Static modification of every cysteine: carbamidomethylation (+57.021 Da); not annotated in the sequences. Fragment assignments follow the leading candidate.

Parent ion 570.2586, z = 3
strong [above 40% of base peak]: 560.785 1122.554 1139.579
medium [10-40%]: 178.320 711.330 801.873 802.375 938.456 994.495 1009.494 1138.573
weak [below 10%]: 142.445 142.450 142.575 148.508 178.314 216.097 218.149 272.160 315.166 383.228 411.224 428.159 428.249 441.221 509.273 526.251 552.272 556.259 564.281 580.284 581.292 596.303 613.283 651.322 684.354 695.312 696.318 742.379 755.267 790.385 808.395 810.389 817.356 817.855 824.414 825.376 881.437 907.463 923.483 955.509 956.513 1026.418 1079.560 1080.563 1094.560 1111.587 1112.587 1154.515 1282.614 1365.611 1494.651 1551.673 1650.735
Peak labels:
556.259  z5
684.354  z6 +K
955.509  z9 +TLG
1282.614  z12 +DPD
428.159  c3 +CSY
755.267  c6 +DPD
1026.418  c9 +TLG
1154.515  c10 +K
1365.611  c12 +NP
1494.651  c13 +E
1551.673  c14 +G
742.379  z7+H
956.513  z9+H
Assignment: CSYDPDTLGKNPEGR - 90%
Mass error: +1.0 ppm
Explained intensity: 5%
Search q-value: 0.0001
Stretches of unproven order: C1-Y3, D4-D6, T7-G9, N11-P12
Looks chimeric with: QSVLDSYQAK [z=2] - b2 216.097, y2 218.149, b3 315.166, b4 428.249, y4 509.273, y5 596.303, y6 711.330, y7 824.414, y8 923.483

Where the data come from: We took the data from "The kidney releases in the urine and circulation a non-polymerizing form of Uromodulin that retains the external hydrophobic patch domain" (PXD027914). Proteolysis: trypsin. Dissociation method: EThcD.